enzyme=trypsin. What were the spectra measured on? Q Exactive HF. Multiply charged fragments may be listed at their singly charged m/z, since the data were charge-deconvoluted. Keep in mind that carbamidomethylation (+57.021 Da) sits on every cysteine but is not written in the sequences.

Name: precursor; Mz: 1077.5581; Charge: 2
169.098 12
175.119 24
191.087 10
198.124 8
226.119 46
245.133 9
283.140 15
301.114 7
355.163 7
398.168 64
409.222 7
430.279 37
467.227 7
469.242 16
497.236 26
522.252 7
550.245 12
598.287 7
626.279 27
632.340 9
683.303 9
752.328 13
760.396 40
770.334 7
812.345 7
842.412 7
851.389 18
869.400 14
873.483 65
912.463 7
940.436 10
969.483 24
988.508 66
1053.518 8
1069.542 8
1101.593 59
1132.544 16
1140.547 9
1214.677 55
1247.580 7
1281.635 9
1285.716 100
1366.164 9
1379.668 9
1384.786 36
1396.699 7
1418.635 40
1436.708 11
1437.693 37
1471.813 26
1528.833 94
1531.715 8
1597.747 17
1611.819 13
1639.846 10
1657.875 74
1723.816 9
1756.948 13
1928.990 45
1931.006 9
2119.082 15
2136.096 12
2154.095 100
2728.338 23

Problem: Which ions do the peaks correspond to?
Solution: {"y1 +R": 175.12, "y4 +AAL": 430.28, "y6 +SD": 632.34, "y8 +GA": 760.40, "y9 +L": 873.48, "y10 +D": 988.51, "y11 +L": 1101.59, "y12 +L": 1214.68, "y13 +A": 1285.72, "y14 +V": 1384.79, "y15 +S": 1471.81, "y16 +G": 1528.83, "y17 +E": 1657.88, "y18 +V": 1756.95, "y20 +GD": 1928.99, "b2 +PQ": 226.12, "b3 +G": 283.14, "b4 +D": 398.17, "b5 +V": 497.24, "b6 +E": 626.28, "b7 +G": 683.30, "b8 +S": 770.33, "b9 +V": 869.40, "b10 +A": 940.44, "b11 +L": 1053.52, "b13 +LD": 1281.64, "b8-18": 752.33, "b9-18": 851.39, "a2": 198.12, "a5": 469.24, "a6": 598.29, "p": 2154.10, "QGD internal": 301.11}

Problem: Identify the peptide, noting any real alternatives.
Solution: PQGDVEGSVALLDLGASDAALR - very high, 99%

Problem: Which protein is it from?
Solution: GNAT family N-acetyltransferase (SRIMR7_22865, A0ABY3Z4W9), residues 31 to 52.

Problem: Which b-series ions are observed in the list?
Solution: b2, b3, b4, b5, b6, b7, b8, b9, b10, b11 and b13.